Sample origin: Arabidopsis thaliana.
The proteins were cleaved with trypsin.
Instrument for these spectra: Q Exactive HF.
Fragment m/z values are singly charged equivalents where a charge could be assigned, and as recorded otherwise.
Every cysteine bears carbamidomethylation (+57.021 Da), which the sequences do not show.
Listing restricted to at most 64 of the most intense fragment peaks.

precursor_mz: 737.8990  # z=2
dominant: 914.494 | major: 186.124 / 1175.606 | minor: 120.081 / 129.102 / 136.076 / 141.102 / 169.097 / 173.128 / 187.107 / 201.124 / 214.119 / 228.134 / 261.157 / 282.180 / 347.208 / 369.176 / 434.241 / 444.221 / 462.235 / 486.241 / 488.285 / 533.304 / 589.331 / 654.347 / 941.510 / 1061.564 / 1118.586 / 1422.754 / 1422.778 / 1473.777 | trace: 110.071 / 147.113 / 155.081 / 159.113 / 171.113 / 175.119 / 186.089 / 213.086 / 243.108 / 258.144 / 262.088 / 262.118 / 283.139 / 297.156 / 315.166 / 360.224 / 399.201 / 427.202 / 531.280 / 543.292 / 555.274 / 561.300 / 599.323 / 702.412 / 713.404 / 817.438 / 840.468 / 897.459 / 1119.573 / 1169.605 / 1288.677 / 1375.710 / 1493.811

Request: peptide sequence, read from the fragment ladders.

The 2+ precursor ion, m/z 737.8990, has neutral mass 1473.783 Da.

y ladder from the C-terminus, baseline water + proton = 19.018:
y1 147.113: +128.095 = K
y2 261.157: +114.044 = N
y3 360.224: +99.067 = V
y? 488.285: +128.061 = a gap (could be Q, or A + G, in either order)
y? 589.331: +101.046 = T
y? 702.412: +113.081 = L/I
y? 817.438: +115.026 = D
y? 914.494: +97.056 = P
y? 1061.564: +147.070 = F
y? 1118.586: +57.022 = G
y? 1175.606: +57.020 = G
y? 1288.677: +113.071 = L/I
y? 1375.710: +87.033 = S
From the final y ion to the whole peptide (MH+): 99.08 = V

b ions: N-terminus first, starting mass one proton (1.007):
b2 187.107: +186.100 = a gap (could be S + V, in either order)
b? 561.300: +374.193 = an unresolved gap

What the steps support is VSLGGFPDLT[128.061]VNK; they leave the rest open. L stands for leucine or isoleucine, which have the same mass.

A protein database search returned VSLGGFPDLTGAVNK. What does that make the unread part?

GA accounts for the 128.061 gap (calc. 128.059).
Whole peptide: calculated 1473.783 Da, measured 1473.783.

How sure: confident, 99%
Peak assignments:
mz,ion
147.11,y1 +K
261.16,y2 +N
360.22,y3 +V
488.29,y5 +GA
589.33,y6 +T
702.41,y7 +L
817.44,y8 +D
914.49,y9 +P
1061.56,y10 +F
531.28,y10^2
1118.59,y11 +G
1175.61,y12 +G
1288.68,y13 +L
1375.71,y14 +S
187.11,b2 +VS
561.30,b6
129.10,y1-18
897.46,y9-17
169.10,b2-18
282.18,b3-18
543.29,b6-18
159.11,a2
533.30,a6
171.11,LG internal
173.13,SL-28 internal
186.12,VN-28 internal
201.12,SL internal
213.09,PD internal
214.12,VN internal
228.13,LGG internal
258.14,SLG internal
262.12,GGF internal
315.17,SLGG internal
555.27,PDLTGA internal
120.08,imm(F)